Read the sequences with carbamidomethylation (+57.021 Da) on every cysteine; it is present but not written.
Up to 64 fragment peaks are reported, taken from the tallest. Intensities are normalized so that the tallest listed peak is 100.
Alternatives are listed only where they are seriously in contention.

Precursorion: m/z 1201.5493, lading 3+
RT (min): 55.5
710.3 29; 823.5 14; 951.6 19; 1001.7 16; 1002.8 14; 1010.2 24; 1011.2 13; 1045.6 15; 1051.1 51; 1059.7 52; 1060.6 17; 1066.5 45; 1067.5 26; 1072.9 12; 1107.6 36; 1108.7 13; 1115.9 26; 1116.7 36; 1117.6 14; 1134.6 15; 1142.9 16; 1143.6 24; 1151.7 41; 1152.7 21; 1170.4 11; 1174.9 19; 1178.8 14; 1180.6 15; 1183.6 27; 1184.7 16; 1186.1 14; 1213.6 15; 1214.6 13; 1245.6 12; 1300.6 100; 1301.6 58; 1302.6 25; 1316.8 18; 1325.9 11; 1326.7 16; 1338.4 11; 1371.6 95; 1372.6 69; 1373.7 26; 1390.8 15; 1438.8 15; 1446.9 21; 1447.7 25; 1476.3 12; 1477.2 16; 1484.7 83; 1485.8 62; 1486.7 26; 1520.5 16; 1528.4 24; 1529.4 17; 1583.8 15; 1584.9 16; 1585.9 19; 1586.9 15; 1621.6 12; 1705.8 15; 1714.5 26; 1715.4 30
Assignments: 710.3: y5, 823.5: y6, 951.6: y7, 1066.5: y8, 1213.6: y9, 1300.6: y10, 1371.6: y11, 1484.7: y12, 1583.8: y13, 1476.3: y25^2, 1059.7: b18^2, 1116.7: b19^2, 1151.7: b20^2, 1326.7: b23^2, 1390.8: b24^2, 1134.6: y19-H2O^2, 1051.1: b18-H2O^2, 1107.6: b19-H2O^2, 1705.8: b14 or b29-H2O^2, 1067.5: y8 iso1, 1214.6: y9 iso1, 1301.6: y10 iso1, 1372.6: y11 iso1, 1485.8: y12 iso1, 1584.9: y13 iso1
Candidates:
* YNLNFHEAQQ[Deamidated]ACLDQDAVIASFDQLYDAWR - 0.35
* YNLNFHEAQQACLDQ[Deamidated]DAVIASFDQLYDAWR - 0.20
* YNLNFHEAQQACLDQDAVIASFDQLYDAWR selected as M+1 - 0.15
* YNLNFHEAQ[Deamidated]QACLDQDAVIASFDQLYDAWR - 0.10
Neutral mass: 3601.626 Da

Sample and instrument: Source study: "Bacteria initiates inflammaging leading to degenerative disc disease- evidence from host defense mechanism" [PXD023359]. Sample: Homo sapiens. Sample conditions: clinical group: herniated disc. Digest: trypsin. Fragmentation was carried out by CID, with LTQ Orbitrap Velos as the instrument. Fragment m/z values are accurate only to about 0.5.